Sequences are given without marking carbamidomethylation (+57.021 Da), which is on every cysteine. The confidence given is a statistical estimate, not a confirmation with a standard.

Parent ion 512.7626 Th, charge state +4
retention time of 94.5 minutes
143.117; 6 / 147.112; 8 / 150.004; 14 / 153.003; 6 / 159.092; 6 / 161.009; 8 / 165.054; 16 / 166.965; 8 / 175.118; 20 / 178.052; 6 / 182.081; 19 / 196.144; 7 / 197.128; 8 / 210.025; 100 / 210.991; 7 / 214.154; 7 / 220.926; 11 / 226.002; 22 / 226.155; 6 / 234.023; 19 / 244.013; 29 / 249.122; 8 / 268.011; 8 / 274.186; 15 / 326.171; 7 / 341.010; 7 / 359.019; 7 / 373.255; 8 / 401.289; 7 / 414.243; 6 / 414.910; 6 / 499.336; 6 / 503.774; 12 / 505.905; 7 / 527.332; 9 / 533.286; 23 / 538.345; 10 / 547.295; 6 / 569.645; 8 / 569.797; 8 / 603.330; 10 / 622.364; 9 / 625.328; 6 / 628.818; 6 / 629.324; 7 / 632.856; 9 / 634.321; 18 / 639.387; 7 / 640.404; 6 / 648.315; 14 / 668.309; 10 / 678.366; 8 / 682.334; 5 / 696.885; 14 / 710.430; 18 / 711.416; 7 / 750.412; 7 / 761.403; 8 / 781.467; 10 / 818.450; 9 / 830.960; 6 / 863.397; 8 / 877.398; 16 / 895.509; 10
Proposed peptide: TKMSSVFEDQNAATHLIR
Est. probability: 99%
Calculated mass: 2047.0157 Da | Backbone bonds with an ion: 9 of 17 | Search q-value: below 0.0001 | Taxon: Homo sapiens | Residues whose order the peaks leave open: T1-V6, F7-E8, D9-Q10
Ions assigned: y1 175.12 | b6 634.32 | y6 710.43 | y9-NH3^2 503.77 | y7 781.47 | y8 895.51 | y4 538.35 | y5-NH3 622.36 | y10^2 569.80 | y5 639.39 | y3 401.29

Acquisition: Species listed for the study: Homo sapiens and Mus musculus. The protease used was trypsin. Spectrometer: Q Exactive.